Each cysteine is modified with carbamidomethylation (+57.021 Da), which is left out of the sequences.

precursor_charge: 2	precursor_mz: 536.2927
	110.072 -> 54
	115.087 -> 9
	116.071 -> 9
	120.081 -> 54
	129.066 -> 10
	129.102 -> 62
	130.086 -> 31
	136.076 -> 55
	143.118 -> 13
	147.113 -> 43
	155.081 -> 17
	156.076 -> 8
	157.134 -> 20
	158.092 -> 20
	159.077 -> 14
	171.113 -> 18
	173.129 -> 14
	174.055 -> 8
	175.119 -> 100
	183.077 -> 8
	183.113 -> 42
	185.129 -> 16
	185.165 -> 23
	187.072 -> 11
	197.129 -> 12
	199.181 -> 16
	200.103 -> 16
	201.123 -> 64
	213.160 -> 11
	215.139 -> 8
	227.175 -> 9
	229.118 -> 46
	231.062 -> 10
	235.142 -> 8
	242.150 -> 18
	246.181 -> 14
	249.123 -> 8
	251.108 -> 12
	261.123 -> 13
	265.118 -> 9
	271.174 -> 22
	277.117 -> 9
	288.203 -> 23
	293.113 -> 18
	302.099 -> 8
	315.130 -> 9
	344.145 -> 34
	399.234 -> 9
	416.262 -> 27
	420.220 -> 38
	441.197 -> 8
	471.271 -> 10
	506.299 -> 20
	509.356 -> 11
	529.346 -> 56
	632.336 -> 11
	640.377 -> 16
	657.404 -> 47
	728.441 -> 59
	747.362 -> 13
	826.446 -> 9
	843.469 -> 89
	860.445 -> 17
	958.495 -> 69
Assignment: LDDAQLQLR (confidence 99%)
Molecular formula: C45H78N14O16; Monoisotopic mass: 1070.5720 Da; Cleavages seen: 8 of 8; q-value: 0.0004; Observed mass: 1070.571 Da
Peak labels: {"y1": 175.119, "y2": 288.203, "y3": 416.262, "y4": 529.346, "y5": 657.404, "y6": 728.441, "y7": 843.469, "y8": 958.495, "b2": 229.118, "b3": 344.145, "y1-17": 158.092, "y2-17": 271.174, "y3-17": 399.234, "y5-17": 640.377, "y7-17": 826.446, "a2": 201.123, "int DA-28": 159.077, "int DA": 187.072, "int AQ": 200.103, "int DD": 231.062, "int QL": 242.150, "int DDA": 302.099, "int DAQ": 315.130}

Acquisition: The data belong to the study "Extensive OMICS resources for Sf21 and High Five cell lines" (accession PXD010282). The study covers Spodoptera frugiperda and Trichoplusia ni. The sample: strain: Sf21; material: cells; extract: tryptic peptides, high pH reversed-phase prefractionated; method: MaxQuant Andromeda peak list, HCD FTMS. The proteins were cleaved with trypsin. These are deconvoluted peaks, so an ion of higher charge, the precursor included, can appear at its 1+ m/z.